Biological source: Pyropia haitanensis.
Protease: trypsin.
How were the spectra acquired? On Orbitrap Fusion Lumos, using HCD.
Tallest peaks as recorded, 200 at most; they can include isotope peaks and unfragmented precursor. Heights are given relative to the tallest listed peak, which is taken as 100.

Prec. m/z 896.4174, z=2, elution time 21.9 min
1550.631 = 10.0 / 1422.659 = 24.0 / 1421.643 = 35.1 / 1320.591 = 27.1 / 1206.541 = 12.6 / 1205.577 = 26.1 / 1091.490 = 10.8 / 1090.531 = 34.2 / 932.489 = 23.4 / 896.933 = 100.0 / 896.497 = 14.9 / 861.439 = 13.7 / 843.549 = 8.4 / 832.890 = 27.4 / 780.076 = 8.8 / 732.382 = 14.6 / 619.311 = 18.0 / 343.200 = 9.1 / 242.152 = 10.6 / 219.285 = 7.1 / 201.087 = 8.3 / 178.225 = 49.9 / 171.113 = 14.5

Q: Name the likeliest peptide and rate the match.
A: VAAETDDGTAELSVEER
Conf.: very strong

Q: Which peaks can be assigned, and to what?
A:
ion	m/z
b(2)	171.113
AE internal	201.087
b(3)	242.152
y(5)	619.311
y(6)	732.382
y(7)	861.439
y(8)	932.489
y(10)	1090.531
y(11)	1205.577
y(12)	1320.591
y(13)	1421.643